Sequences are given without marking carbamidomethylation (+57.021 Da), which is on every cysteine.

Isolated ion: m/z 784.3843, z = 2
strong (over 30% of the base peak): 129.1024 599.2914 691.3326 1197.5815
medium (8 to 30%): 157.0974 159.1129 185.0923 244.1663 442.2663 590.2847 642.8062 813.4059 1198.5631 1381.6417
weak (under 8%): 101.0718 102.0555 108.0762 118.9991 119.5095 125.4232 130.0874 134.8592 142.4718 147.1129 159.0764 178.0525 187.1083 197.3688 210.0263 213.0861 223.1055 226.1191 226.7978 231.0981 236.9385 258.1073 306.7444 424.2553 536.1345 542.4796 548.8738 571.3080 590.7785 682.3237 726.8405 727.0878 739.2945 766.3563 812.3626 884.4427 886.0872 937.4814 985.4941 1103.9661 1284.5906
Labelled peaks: y1 (147.1129), y2 (244.1663), y4 (442.2663), y5 (571.3080), y7 (813.4059), y8 (884.4427), y9 (985.4941), y11 (1197.5815), y11++ (599.2914), y12 (1284.5906), y12++ (642.8062), y13 (1381.6417), y13++ (691.3326), b2 (187.1083), y1-H2O (129.1024), y1-NH3 (130.0874), y4-H2O (424.2553), y11-H2O++ (590.2847), y11-NH3++ (590.7785), y13-H2O++ (682.3237), a2 (159.1129), internal PS-CO (157.0974), internal PS (185.0923), internal PD (213.0861), internal QE (258.1073), imm. Q (101.0718), imm. E (102.0555)
First choice: SVPSPDTANQEPTPK
Posterior probability: 99%
Theoretical neutral mass: 1566.7526 Da | Matched intensity: 75% | Cleavages seen: 10 of 14 | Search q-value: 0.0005 | Species: Homo sapiens | Precursor neutral mass: 1566.754 Da | Stretches of unproven order: S1-V2, P5-D6, N9-Q10, P12-T13

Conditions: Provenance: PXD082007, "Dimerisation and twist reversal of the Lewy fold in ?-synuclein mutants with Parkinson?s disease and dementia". Material from Homo sapiens was analysed. Conditions of this sample: material: brain; extract: sarkosyl-insoluble fraction; method: label-free LC-MS/MS, Q Exactive Plus. Proteins were cut into peptides with trypsin. Fragmentation by HCD.